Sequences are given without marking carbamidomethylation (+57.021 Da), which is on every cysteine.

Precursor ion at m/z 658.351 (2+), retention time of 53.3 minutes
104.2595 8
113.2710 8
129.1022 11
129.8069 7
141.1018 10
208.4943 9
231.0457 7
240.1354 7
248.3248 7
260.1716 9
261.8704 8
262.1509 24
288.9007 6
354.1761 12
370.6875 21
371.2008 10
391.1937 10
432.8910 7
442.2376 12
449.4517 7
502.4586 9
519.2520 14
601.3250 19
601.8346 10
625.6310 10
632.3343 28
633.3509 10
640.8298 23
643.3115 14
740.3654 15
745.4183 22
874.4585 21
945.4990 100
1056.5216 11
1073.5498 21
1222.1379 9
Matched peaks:
945.50  y8
632.33  y5
262.15  y2
745.42  y6
874.46  y7
1073.55  y9
519.25  y4
354.18  b2-NH3
442.24  b3
1056.52  y9-NH3
391.19  y3
371.20  b2
Candidate: K(+114.04)QAEILQESR
Probability correct: 0.99
Modifications: a diglycine remnant of ubiquitin on K1
Molecular formula: C54H94N18O20
Monoisotopic mass: 1314.6892 Da
Intensity explained: 53%
Bonds covered: 8 of 9
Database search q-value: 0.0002
From protein: Tubulin-specific chaperone A (TBCA, O75347)
Position in protein: 52-61
Organism: Homo sapiens

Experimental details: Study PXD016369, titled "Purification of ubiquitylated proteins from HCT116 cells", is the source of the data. Sampled organism(s): Homo sapiens. Experimental condition: strain: HCT116; material: cells; health: colon carcinoma; treatment: untreated; dose: 0 M; time: 0 min; extract: di-Gly peptide enrichment of TUBE-captured ubiquitylated proteins. The protease used was trypsin. The instrument was Q Exactive.